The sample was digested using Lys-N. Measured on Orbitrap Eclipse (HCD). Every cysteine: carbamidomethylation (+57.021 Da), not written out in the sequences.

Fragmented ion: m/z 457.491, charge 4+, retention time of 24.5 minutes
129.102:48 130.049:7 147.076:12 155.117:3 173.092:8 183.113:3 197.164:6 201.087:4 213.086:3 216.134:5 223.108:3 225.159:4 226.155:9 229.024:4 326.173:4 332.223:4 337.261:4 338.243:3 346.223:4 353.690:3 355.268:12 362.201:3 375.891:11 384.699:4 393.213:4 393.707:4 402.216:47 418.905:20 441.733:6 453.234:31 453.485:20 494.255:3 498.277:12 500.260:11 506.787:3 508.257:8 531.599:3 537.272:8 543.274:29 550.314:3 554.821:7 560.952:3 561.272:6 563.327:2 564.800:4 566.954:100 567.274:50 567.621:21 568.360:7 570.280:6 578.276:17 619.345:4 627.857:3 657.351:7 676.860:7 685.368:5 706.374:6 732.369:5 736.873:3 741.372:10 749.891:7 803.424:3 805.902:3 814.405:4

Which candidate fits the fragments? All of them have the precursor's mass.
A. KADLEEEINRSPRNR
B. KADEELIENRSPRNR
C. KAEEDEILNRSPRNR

Selected: C, KAEEDEILNRSPRNR.

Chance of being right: 0.99
Fragment assignments: {"y14³⁺": 566.954, "precursor-NH3⁴⁺": 453.234, "y13³⁺": 543.274, "y10³⁺": 418.905, "precursor-NH3⁴⁺ isotope": 453.485, "y8-NH3²⁺": 498.277, "y12³⁺": 500.260, "y9³⁺": 375.891, "y12-NH3²⁺": 741.372, "internal AE-CO": 173.092, "y11-NH3²⁺": 676.860, "y12²⁺": 749.891, "y9-NH3²⁺": 554.821, "y7-NH3²⁺": 441.733, "y11²⁺": 685.368, "internal AE": 201.087, "y10-NH3²⁺": 619.345, "y13²⁺": 814.405, "y10²⁺": 627.857, "b2-NH3": 183.113, "y13-NH3²⁺": 805.902, "y8²⁺": 506.787, "y9²⁺": 563.327}
Apparently also in the isolation window: KLIPDPKSESKQ, charge 3, m/z 457.26; its peaks: y1 147.076, b3 355.268, y3 362.201, y5 578.276, y6 706.374, y7 803.424